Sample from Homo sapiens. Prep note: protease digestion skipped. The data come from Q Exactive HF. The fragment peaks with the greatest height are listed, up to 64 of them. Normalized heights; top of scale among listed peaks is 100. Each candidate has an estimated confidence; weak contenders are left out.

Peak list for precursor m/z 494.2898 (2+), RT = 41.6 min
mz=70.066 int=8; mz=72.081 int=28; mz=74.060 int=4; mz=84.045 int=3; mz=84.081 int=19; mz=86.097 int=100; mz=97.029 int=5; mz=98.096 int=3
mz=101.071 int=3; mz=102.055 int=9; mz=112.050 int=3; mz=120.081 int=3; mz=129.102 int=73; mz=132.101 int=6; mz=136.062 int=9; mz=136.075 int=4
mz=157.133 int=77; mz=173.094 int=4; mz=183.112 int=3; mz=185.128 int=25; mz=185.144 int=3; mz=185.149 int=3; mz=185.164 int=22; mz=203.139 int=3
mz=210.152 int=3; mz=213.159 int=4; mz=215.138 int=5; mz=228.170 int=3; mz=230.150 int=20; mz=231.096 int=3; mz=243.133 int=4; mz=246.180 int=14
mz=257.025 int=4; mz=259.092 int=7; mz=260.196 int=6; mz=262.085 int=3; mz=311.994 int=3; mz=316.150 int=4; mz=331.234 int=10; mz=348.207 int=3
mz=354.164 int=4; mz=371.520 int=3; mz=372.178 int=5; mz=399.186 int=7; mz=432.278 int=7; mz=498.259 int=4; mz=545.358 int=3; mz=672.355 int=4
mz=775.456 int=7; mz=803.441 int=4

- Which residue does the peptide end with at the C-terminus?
  L/I, leucine or isoleucine.

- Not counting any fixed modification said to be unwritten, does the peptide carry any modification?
  No modifications to list.

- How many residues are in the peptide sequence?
  It contains 9 residues.

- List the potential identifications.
  ALEELTKAL
P(correct): 0.99
Also possible: -

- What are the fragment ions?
  86.097 L/I immonium
157.133 a2
185.128 b2
230.150 internal-TK
84.081 K-NH3 immonium
331.234 y3
102.055 E immonium
259.092 internal-EE
432.278 y4
132.101 y1
372.178 internal-LEE
215.138 internal-LT
354.164 internal-LEE-H2O
243.133 internal-LE
803.441 y7
74.060 T immonium
231.096 internal-EE-CO
84.045 E-H2O immonium
545.358 y5
203.139 y2